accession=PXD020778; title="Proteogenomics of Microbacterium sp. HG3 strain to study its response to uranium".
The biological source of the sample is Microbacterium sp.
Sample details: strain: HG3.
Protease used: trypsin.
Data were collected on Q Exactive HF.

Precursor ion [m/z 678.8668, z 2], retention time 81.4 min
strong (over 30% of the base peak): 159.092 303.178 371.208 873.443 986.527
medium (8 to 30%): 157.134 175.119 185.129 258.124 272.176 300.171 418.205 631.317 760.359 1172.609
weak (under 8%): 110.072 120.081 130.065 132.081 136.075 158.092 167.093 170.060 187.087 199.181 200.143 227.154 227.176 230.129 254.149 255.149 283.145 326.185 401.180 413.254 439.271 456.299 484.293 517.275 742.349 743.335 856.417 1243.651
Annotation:
a2+	157.134
y1-NH3+	158.092
immonium W	159.092
y1+	175.119
b2+	185.129
int(IL-CO)	199.181
int(IL)	227.176
int(AW-CO)	230.129
int(AW)	258.124
int(WI-CO)	272.176
int(WI)	300.171
y3+	303.178
b3+	371.208
y4-NH3+	401.180
int(WIL)	413.254
y4+	418.205
a4+	456.299
b4+	484.293
y5+	517.275
y6+	631.317
y7-H2O+	742.349
y7-NH3+	743.335
y7+	760.359
y8-NH3+	856.417
y8+	873.443
y9+	986.527
y10+	1172.609
y11+	1243.651
Possible peptides:
1) IAWILENVDGAR (99%)
Formula: C61H97N17O18
Error: -0.5 ppm
Intensity explained: 90%
Bonds covered: 10 of 11
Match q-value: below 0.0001
Protein match: Glycerol kinase GlpK (glpK, A0ACD4B1M4)
Protein positions: 140-151
Neutral mass: 1355.719 Da
Order taken from the database: G10-A11